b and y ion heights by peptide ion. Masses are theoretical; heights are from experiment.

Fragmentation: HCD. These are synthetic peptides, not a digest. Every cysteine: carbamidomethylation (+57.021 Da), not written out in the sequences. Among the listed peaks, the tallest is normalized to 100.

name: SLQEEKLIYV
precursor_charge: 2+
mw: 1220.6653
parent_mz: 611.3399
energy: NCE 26
mz: [118.086,201.123,281.150,329.182,394.234,414.727,458.225,471.269,511.282,552.800,587.267,635.413,715.362,764.455,828.446,893.498,941.530,1021.556,1104.594]
intensity: [15,19,100,8,2,3,5,2,13,2,9,5,8,8,50,22,99,18,19]
ann: ["y1","b2","y2","b3","y3","b7^2+","b4","b8^2+","y8^2+","b9^2+","b5","y5","b6","y6","b7","y7","b8","y8","b9"]

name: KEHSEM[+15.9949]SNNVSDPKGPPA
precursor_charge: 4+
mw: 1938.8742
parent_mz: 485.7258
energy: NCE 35
mz: [187.108,258.145,283.668,284.160,306.143,320.468,341.182,358.482,379.661,395.204,420.516,423.177,469.277,480.198,537.219,552.914,566.330,586.754,611.278,630.270,681.357,687.783,736.310,758.314,768.389,845.346,959.389]
intensity: [23,2,18,26,2,1,16,6,6,8,2,5,5,24,100,6,63,9,3,1,7,8,2,3,18,2,2]
ann: ["y2","b2","y6^2+","y3","b5^2+","b8^3+","y4","b9^3+","b6^2+","b3","b11^3+","b7^2+","y5","b8^2+","b9^2+","b15^3+","y6","b10^2+","b5","b11^2+","y7","b12^2+","b13^2+","b6","y8","b7","b8"]

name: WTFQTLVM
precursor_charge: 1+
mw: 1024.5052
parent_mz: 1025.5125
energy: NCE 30
mz: [249.127,288.134,563.261,591.317,664.309,777.393]
intensity: [45,100,44,38,36,42]
ann: ["y2","b2","b4","y5","b5","b6"]

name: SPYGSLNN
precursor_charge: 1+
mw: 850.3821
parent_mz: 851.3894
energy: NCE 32
mz: [185.092,247.104,348.155,405.177,492.209,605.293]
intensity: [78,53,66,100,78,42]
ann: ["b2","y2","b3","b4","b5","b6"]

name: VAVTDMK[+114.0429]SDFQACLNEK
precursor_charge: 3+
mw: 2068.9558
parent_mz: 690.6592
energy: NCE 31
mz: [147.113,171.113,270.181,390.198,486.256,503.282,663.313,727.341,734.350,792.861,850.374,862.409,900.898,950.432,1009.477,1124.504,1211.536]
intensity: [21,100,16,33,9,23,47,39,90,27,15,36,50,27,18,27,85]
ann: ["y1","b2","b3","y3","b5","y4","y5","y11^2+","y6","y12^2+","y13^2+","y7","y14^2+","y15^2+","y8","y9","y10"]

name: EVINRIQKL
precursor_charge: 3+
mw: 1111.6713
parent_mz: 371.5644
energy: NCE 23
mz: [132.102,229.118,260.197,329.224,386.245,388.255,442.787,492.322,501.340,771.484]
intensity: [3,1,5,8,100,2,86,3,1,2]
ann: ["y1","b2","y2","y5^2+","y6^2+","y3","y7^2+","y8^2+","y4","y6"]

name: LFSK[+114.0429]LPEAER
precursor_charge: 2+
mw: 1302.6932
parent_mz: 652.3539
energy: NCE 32
mz: [175.119,261.160,304.162,348.192,375.199,465.258,478.762,504.241,522.278,590.330,595.812,601.294,703.414,714.378,929.509,956.516,1043.548,1190.616]
intensity: [5,15,2,5,7,1,4,3,9,7,7,100,6,42,2,11,40,4]
ann: ["y1","b2","y2","b3","y3","b7^2+","y7^2+","y4","y8^2+","b4","y9^2+","y5","b5","y6","b7","y7","y8","y9"]

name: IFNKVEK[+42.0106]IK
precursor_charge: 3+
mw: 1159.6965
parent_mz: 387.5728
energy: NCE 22
mz: [147.113,261.160,393.758,430.302,450.779,524.313,559.345,658.413,786.508,901.514]
intensity: [1,2,5,2,32,100,6,9,4,1]
ann: ["y1","b2","y6^2+","y3","y7^2+","y8^2+","y4","y5","y6","b7"]

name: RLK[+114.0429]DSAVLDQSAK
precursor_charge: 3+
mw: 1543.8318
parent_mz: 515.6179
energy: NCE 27
mz: [147.113,218.150,270.192,305.182,314.182,331.179,357.698,380.714,393.217,433.241,442.751,499.293,512.330,548.267,627.357,661.352,714.389,760.420,785.426,831.457,884.495,918.489,1033.516]
intensity: [4,2,3,5,2,8,3,7,17,9,11,2,3,46,9,100,7,42,43,8,19,3,2]
ann: ["y1","y2","b2","y3","b4^2+","y6^2+","b5^2+","y7^2+","b6^2+","y4","b7^2+","b8^2+","b3","y5","b4","y6","b5","y7","b6","y8","b7","y9","y10"]

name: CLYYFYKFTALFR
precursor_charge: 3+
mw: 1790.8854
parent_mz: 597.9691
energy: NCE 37
mz: [175.119,274.122,435.271,437.185,441.763,506.309,596.829,607.356,678.361,754.425,882.520,1045.583,1192.651]
intensity: [52,30,12,22,13,19,9,60,7,100,60,43,31]
ann: ["y1","b2","y3","b3","y7^2+","y4","y9^2+","y5","y10^2+","y6","y7","y8","y9"]

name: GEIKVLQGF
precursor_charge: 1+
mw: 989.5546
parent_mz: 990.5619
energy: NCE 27
mz: [166.086,187.071,300.155,351.166,428.250,464.250,527.319,563.319,640.403,691.414,768.461,804.498,825.483]
intensity: [1,3,14,5,22,3,100,4,68,18,48,13,14]
ann: ["y1","b2","b3","y3","b4","y4","b5","y5","b6","y6","b7","y7","b8"]

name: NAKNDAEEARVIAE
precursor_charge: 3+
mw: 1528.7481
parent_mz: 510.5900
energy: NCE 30
mz: [148.060,186.087,219.098,307.648,314.182,543.252,550.260,587.351,599.794,614.289,656.336,658.388,691.855,708.360,743.332,787.431,916.473]
intensity: [99,11,65,5,4,22,57,14,100,22,72,34,31,24,12,47,20]
ann: ["y1","b2","y2","b6^2+","b3","b5","b10^2+","y5","b11^2+","b6","b12^2+","y6","b13^2+","y13^2+","b7","y7","y8"]

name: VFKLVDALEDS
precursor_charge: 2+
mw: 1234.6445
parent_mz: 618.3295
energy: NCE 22
mz: [106.050,221.077,247.144,350.119,375.239,443.773,463.203,488.323,508.295,534.241,565.808,587.392,649.268,702.419,748.336,773.456,861.420,886.540,989.515,1015.582,1130.609,1136.583]
intensity: [19,100,30,48,11,15,19,15,26,11,81,74,33,22,7,41,11,70,41,78,11,7]
ann: ["y1","y2","b2","y3","b3","b8^2+","y4","b4","b9^2+","y5","b10^2+","b5","y6","b6","y7","b7","y8","b8","y9","b9","b10","y10"]

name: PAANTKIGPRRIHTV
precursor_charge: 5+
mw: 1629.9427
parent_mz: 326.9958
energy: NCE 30
mz: [110.071,118.086,169.097,219.134,240.134,348.706,354.177,425.926,426.598,464.613,468.280,469.277,524.822,581.844,588.870,625.378,639.394,696.404]
intensity: [74,41,90,30,68,7,17,12,9,11,62,11,100,7,88,9,90,24]
ann: ["immonium H","y1","b2","y2","b3","b7^2+","b4","b12^3+","y11^3+","y12^3+","y8^2+","y4","y9^2+","b11^2+","y10^2+","y5","y11^2+","b7"]